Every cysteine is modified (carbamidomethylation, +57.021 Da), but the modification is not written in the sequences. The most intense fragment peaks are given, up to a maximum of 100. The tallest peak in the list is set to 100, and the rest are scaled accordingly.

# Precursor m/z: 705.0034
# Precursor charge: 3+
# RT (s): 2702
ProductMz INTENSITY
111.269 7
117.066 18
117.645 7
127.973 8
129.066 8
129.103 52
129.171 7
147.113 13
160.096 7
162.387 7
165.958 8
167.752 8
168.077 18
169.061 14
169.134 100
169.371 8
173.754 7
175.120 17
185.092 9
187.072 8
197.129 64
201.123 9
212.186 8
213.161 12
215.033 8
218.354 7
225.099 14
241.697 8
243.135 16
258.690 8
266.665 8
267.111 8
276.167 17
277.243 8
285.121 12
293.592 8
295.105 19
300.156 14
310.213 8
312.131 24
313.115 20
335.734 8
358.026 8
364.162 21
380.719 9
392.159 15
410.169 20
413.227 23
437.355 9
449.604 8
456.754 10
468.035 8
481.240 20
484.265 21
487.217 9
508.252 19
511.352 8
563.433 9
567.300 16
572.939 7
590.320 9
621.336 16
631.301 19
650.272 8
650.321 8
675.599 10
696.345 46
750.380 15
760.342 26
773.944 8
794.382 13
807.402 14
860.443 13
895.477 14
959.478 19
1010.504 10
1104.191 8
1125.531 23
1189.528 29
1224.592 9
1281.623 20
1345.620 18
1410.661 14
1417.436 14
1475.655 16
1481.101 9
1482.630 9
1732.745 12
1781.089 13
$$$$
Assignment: QGGSPVIEGVDDAKEM(+15.99)AHTR
Match probability: 0.99
Runners-up: -
PTMs: oxidation on M16 | Chemical formula: C86H141N27O33S | Matched intensity: 41% | Backbone bonds with an ion: 10 of 19 | From protein: Unconventional myosin-Va (MYO5A, Q9Y4I1) | Protein positions: 290-309 | Observed mass: 2111.988 Da | Order taken from the database: Q1-V6, I7-E8, G9-V10, A13-K14
Ion assignments: b2-H2O (168.08), b2-NH3 (169.06), y1 (175.12), b3-H2O (225.10), y2 (276.17), internal IEG (300.16), internal PVI (310.21), b4-H2O (312.13), b4-NH3 (313.12), b5-NH3 (410.17), y3 (413.23), y4 (484.27), b6-H2O (508.25), y5-CH4SO (567.30), b7-H2O (621.34), y5 (631.30), y6-CH4SO (696.35), b8-H2O (750.38), y6 (760.34), y14++ (794.38), b9-H2O (807.40), y8-CH4SO (895.48), y8 (959.48), y9-CH4SO (1010.50), y10-CH4SO (1125.53), y10 (1189.53), y12-CH4SO (1281.62), y12 (1345.62), y13-CH4SO (1410.66)

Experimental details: Sampled organism(s): Homo sapiens. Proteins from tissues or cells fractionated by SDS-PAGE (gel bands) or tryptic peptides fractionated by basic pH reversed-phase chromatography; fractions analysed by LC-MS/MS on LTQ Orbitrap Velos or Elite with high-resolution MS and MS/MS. Sample conditions: clinical group: histologically normal; time: adult; material: frontal cortex; extract: SDS-PAGE gel protein fractionation; method: gel fractionation, LTQ Orbitrap Elite; fraction: 03. Protease for the digest: trypsin. Fragmentation was done with HCD.